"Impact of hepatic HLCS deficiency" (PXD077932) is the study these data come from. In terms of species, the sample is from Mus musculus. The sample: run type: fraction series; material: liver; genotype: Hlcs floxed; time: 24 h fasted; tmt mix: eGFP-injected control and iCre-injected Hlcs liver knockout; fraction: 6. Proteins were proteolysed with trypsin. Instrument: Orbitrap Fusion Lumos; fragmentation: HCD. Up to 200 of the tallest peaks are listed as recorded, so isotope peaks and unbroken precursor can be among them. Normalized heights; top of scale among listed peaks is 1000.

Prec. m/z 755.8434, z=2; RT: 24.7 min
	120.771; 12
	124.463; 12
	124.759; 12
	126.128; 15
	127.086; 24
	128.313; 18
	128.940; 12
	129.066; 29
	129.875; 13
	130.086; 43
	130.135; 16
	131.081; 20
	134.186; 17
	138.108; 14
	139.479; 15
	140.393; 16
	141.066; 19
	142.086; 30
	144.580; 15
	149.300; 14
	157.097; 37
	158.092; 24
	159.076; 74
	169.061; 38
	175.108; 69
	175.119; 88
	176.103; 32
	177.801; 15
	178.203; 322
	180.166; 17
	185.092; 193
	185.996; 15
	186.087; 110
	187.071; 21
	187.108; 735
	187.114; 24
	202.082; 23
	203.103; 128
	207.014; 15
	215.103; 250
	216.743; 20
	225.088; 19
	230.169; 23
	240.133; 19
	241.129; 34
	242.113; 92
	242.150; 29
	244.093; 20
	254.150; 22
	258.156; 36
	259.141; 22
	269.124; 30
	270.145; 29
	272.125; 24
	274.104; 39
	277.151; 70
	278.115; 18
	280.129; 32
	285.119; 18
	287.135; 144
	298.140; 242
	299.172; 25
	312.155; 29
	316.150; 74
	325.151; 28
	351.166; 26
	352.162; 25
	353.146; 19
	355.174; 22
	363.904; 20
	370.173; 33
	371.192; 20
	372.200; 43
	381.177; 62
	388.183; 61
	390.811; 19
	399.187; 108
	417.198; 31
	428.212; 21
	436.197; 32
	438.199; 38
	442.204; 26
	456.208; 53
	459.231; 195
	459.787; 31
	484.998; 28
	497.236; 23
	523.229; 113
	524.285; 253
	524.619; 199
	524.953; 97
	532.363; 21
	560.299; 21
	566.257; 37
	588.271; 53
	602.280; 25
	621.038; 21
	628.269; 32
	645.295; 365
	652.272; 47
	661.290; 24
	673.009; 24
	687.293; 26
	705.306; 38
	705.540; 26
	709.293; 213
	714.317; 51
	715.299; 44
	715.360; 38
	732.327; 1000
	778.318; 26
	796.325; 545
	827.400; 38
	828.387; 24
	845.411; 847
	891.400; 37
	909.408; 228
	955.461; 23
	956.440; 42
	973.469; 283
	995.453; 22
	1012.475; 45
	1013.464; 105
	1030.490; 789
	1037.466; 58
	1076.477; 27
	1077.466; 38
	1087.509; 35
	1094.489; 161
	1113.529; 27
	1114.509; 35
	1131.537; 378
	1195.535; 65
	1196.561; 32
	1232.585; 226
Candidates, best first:
1. DVTTGQLSGESNM[+15.9949]R, probability 99%
Mods: oxidation on M13 | Intensity explained: 67% | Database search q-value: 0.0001 | From protein: Apolipoprotein B-100 (Apob, E9Q414) | Position in protein: 1508-1521 | Protein's organism: Mus musculus | Observed mass: 1509.672 Da
Fragment ions: 126.128 [reporter] | 130.135 [reporter] | 158.092 [y1-NH3] | 175.119 [y1] | 187.108 [a2] | 215.103 [b2] | 258.156 [y2-CH4SO] | 269.124 [internal TGQ-H2O] | 274.104 [internal SGE] | 287.135 [internal TGQ] | 298.140 [b3-H2O] | 299.172 [internal GQL] | 316.150 [b3] | 372.200 [y3-CH4SO] | 388.183 [internal TTGQ] | 399.187 [b4-H2O] | 417.198 [b4] | 436.197 [y3] | 456.208 [b5-H2O] | 459.231 [y4-CH4SO] | 523.229 [y4] | 588.271 [y5-CH4SO] | 602.280 [b6] | 645.295 [y6-CH4SO] | 652.272 [y5] | 709.293 [y6] | 715.360 [b7] | 732.327 [y7-CH4SO] | 778.318 [y7-H2O] | 796.325 [y7] | 845.411 [y8-CH4SO] | 891.400 [y8-H2O] | 909.408 [y8] | 973.469 [y9-CH4SO] | 1030.490 [y10-CH4SO] | 1037.466 [y9] | 1076.477 [y10-H2O] | 1077.466 [y10-NH3] | 1094.489 [y10] | 1131.537 [y11-CH4SO] | 1195.535 [y11] | 1232.585 [y12-CH4SO]